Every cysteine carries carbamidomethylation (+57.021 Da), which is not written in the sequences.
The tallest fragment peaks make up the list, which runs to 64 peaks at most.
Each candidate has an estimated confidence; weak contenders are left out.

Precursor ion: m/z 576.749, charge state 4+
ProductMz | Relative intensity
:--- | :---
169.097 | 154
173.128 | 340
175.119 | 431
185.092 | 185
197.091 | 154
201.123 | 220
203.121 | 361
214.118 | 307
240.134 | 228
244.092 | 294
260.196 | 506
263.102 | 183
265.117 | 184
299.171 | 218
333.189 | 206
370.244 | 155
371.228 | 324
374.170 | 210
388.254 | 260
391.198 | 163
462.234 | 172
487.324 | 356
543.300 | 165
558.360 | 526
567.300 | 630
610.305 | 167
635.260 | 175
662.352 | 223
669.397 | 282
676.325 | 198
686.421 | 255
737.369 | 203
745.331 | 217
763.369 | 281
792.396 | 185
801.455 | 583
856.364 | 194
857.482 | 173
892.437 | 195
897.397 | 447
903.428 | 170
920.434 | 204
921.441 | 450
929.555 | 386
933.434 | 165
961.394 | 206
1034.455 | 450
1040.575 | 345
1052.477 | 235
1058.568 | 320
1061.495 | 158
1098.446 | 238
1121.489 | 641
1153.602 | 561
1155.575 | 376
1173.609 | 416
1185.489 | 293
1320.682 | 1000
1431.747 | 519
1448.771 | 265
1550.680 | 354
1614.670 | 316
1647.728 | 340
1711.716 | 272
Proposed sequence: VNEYSPSENVSHCSM[+15.9949]PHSAR (0.90)
Chemical formula: C93H142N30O35S2; Intensity explained: 29%; Cleavages seen: 9 of 19; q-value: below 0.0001; Source protein: Rna-binding ras-gap sh3 binding protein related (A0A3Q0KDZ3); Location: 162-181; Organism: Schistosoma mansoni; Measured neutral mass: 2302.967 Da
Annotated peaks: {"y_1": 175.119, "y_3": 333.189, "y_5": 567.300, "y_8": 961.394, "y_9": 1098.446, "y_10": 1185.489, "y_14": 1614.670, "y_15": 1711.716, "y_15^2": 856.364, "b_2": 214.118, "y_7-CH4SO": 737.369, "y_8-CH4SO": 897.397, "y_9-CH4SO": 1034.455, "y_10-CH4SO": 1121.489, "y_14-CH4SO": 1550.680, "y_15-CH4SO": 1647.728, "b_2-NH3": 197.091}

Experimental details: The sample comes from Schistosoma mansoni. Experimental condition: material: male head; time: adult, 45 days after mouse infection; sex: male. Protein cleavage by trypsin.